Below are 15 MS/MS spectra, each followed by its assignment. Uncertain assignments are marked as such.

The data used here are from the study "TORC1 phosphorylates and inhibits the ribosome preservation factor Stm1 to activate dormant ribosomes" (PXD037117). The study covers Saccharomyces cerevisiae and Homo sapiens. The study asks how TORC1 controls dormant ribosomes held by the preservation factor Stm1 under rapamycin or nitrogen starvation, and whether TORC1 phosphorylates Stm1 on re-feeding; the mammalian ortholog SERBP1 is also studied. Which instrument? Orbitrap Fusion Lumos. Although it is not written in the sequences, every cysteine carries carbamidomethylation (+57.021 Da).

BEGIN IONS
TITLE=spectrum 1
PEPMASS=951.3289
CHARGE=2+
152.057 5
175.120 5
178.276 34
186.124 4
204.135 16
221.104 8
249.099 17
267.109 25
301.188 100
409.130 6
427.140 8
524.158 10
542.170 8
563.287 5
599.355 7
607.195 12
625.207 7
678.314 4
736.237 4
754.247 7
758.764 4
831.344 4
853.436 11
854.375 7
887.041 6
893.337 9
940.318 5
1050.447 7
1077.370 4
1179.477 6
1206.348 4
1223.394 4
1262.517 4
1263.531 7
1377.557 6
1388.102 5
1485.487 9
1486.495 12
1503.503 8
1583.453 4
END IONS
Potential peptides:
1. EHCDT[Phospho]EGEADDFDPGK [0.99]
PTMs: phosphorylation on T5
Chemical formula: C73H105N20O36PS
Fragment annotation:
186.124 → y2-H2O
204.135 → y2
249.099 → b2-H2O
267.109 → b2
301.188 → y3
409.130 → b3-H2O
427.140 → b3
524.158 → b4-H2O
542.170 → b4
563.287 → y5
625.207 → b5-H3PO4
678.314 → y6
754.247 → b6-H3PO4
940.318 → b8-H3PO4
1050.447 → y10
1179.477 → y11
1206.348 → b10-H2O
1262.517 → y12-H3PO4
1263.531 → y12-H3PO4 iso1
1377.557 → y13-H3PO4
1503.503 → b13-H3PO4
1583.453 → b13-H2O

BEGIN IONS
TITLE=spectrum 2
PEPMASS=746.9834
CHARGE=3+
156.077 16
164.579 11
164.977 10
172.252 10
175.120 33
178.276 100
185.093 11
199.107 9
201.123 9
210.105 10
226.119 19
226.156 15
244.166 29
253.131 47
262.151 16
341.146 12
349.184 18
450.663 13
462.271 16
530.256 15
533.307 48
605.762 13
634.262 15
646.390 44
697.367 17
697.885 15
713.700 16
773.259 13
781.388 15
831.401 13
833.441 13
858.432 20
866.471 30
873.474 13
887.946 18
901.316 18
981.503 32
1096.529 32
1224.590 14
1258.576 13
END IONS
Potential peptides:
1. KSS[Phospho]M[Oxidation]DGAQNQDDGYLALSSR [0.55]
2. KS[Phospho]SM[Oxidation]DGAQNQDDGYLALSSR [0.45]
The peaks do not settle the modification site.
Fragment annotation under the best match:
175.120 → y1
199.107 → b2-NH3
262.151 → y2
349.184 → y3
462.271 → y4
533.307 → y5
646.390 → y6
773.259 → b7
866.471 → y8
901.316 → b8
981.503 → y9
1096.529 → y10
1224.590 → y11

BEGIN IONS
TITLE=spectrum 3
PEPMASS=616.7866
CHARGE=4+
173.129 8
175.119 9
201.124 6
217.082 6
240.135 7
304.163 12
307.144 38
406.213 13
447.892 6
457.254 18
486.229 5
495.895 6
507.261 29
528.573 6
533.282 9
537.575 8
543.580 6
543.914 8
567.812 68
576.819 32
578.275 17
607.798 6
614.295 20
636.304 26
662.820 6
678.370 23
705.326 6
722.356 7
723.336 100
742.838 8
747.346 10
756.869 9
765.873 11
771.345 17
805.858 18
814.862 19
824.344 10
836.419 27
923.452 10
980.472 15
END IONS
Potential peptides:
1. TPKHS[Phospho]PIKEEPCGSLSETVCK [0.85]
2. T[Phospho]PKHSPIKEEPCGSLSETVCK [0.15]
The peaks do not settle the modification site.
PTMs: phosphorylation on S5
Chemical formula: C100H167N28O38PS2
Fragment annotation under the best match:
173.129 → SL-CO internal
201.124 → SL internal
217.082 → SE internal
307.144 → y2
406.213 → y3
507.261 → y4
533.282 → b5-H3PO4
543.580 → b14³⁺
543.914 → b14³⁺ iso1
614.295 → b10²⁺
636.304 → y5
662.820 → b11²⁺
705.326 → y6-H2O
722.356 → b13-H3PO4²⁺
723.336 → y6
742.838 → b12²⁺
765.873 → b14-H3PO4²⁺
771.345 → b13²⁺
805.858 → b14-H2O²⁺
814.862 → b14²⁺
836.419 → y7
923.452 → y8
980.472 → y9

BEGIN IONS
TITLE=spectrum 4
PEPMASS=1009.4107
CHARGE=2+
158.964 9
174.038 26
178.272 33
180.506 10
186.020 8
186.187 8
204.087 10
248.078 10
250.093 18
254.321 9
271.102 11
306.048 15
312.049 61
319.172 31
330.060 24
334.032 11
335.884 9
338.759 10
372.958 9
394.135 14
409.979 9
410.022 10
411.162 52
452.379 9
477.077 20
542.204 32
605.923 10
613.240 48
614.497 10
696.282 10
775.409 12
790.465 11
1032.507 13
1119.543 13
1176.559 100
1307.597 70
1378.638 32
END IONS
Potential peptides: none found

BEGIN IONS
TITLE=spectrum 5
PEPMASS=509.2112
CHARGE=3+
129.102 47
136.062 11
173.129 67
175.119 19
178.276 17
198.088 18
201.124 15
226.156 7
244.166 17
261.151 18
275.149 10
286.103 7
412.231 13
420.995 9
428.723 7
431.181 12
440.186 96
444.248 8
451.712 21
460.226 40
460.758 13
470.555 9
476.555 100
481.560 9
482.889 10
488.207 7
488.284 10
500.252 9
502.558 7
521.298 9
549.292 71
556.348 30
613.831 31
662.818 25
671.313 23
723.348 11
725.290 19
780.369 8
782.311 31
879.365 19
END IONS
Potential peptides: no confident match

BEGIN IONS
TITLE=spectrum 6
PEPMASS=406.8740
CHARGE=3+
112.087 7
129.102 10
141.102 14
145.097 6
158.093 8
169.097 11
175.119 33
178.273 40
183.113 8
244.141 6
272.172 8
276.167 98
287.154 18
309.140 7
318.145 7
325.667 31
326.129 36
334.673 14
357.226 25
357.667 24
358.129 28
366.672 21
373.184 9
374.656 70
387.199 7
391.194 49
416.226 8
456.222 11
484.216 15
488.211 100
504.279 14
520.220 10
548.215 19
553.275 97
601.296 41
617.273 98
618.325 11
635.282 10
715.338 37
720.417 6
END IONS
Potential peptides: unassigned

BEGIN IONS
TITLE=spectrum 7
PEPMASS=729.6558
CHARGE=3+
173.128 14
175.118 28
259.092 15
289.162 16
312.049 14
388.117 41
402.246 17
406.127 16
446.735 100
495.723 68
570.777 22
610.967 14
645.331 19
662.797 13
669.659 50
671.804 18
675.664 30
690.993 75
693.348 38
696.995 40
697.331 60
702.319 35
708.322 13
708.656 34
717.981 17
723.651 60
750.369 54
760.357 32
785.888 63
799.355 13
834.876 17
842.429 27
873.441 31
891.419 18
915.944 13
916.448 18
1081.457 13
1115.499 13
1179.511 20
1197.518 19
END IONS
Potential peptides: no confident match

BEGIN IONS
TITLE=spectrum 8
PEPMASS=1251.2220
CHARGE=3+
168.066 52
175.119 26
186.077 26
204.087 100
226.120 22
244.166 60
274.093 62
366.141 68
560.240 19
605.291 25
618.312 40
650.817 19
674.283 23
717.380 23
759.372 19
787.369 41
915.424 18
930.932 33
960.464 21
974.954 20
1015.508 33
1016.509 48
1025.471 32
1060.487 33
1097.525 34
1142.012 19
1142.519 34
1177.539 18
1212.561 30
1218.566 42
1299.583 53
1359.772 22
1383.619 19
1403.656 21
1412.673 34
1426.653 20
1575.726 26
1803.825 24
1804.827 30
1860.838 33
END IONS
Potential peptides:
1. TLS[Phospho]M[Oxidation]ENIQSLNAAYATSGPMYLSDHENVGSETPK [0.55]
2. T[Phospho]LSM[Oxidation]ENIQSLNAAYATSGPMYLSDHENVGSETPK [0.45]
The peaks do not settle the modification site.
Fragment annotation under the best match:
244.166 → y2
560.240 → b5-H3PO4
618.312 → y6
674.283 → b6-H3PO4
717.380 → y7
787.369 → b7-H3PO4
915.424 → b8-H3PO4
930.932 → y17²⁺
960.464 → y9
1060.487 → y20²⁺
1097.525 → y10
1142.012 → y21²⁺
1142.519 → y21²⁺ iso1
1177.539 → y22²⁺
1212.561 → y11
1218.566 → p-H3PO4³⁺
1299.583 → y12
1412.673 → y13
1575.726 → y14
1803.825 → y16
1804.827 → y16 iso1
1860.838 → y17

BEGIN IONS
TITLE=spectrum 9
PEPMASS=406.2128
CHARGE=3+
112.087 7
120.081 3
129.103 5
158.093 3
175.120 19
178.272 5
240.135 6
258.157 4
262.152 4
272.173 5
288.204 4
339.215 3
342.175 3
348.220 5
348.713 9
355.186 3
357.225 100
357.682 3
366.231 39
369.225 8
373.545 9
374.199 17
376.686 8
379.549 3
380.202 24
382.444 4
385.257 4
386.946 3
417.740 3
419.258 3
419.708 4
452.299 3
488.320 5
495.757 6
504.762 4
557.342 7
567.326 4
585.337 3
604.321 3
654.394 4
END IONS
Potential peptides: not identified

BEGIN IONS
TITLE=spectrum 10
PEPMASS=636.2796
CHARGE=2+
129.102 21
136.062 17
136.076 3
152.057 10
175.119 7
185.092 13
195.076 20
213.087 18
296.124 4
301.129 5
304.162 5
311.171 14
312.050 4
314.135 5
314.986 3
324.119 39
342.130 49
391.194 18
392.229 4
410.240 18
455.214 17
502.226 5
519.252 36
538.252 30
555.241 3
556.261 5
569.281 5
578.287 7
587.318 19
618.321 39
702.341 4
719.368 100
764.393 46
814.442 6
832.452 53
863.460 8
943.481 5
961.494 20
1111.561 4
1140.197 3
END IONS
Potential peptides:
1. [Acetyl]-S[Phospho]TELTVQSER [0.65]
2. [Acetyl]-ST[Phospho]ELTVQSER [0.30]
The peaks do not settle the modification site.
Fragment annotation under the best match:
175.119 → y1
213.087 → b2-H3PO4
304.162 → y2
342.130 → b3-H3PO4
391.194 → y3
455.214 → b4-H3PO4
502.226 → y4-NH3
519.252 → y4
556.261 → b5-H3PO4
618.321 → y5
702.341 → y6-NH3
719.368 → y6
814.442 → y7-H2O
832.452 → y7
943.481 → y8-H2O
961.494 → y8

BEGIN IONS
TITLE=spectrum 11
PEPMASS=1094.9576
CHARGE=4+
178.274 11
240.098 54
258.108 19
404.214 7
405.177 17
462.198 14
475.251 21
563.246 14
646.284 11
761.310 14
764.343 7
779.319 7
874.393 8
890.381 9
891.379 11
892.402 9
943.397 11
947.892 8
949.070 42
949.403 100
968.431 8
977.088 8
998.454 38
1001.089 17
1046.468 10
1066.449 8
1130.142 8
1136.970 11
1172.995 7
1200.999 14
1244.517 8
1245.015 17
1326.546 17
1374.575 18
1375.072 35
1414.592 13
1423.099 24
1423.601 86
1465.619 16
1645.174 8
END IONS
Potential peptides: unknown

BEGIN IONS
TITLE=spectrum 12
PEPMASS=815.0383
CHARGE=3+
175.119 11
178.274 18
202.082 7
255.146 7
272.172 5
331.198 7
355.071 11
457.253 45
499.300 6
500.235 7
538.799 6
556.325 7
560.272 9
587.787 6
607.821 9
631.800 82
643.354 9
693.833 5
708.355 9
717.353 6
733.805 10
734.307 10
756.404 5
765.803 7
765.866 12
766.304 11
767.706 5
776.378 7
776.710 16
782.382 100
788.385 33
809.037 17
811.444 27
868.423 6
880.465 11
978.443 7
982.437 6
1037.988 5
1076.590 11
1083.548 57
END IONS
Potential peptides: unassigned

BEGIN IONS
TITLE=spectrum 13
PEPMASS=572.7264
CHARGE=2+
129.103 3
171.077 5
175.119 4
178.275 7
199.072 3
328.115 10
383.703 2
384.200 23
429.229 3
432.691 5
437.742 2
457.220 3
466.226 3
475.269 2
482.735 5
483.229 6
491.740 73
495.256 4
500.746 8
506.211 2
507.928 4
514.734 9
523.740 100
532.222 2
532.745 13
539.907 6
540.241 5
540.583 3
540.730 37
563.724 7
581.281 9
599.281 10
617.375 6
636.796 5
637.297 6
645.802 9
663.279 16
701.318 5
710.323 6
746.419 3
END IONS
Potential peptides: no peptide assigned

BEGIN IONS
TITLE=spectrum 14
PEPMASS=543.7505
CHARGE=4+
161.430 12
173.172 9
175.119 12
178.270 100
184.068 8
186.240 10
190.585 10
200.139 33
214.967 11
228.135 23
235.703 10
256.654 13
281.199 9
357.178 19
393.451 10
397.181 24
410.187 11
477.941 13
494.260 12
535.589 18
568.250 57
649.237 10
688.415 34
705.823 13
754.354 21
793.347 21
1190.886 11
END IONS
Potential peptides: not identified

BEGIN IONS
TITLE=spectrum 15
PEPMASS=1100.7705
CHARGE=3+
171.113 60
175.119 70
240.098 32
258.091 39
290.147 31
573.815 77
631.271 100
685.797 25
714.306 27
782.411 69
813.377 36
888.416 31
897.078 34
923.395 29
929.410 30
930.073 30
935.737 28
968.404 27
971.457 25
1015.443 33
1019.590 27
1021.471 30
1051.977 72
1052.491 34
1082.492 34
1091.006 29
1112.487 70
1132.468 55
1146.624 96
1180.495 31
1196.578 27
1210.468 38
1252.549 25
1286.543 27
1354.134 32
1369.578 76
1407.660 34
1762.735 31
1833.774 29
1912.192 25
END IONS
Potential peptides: unknown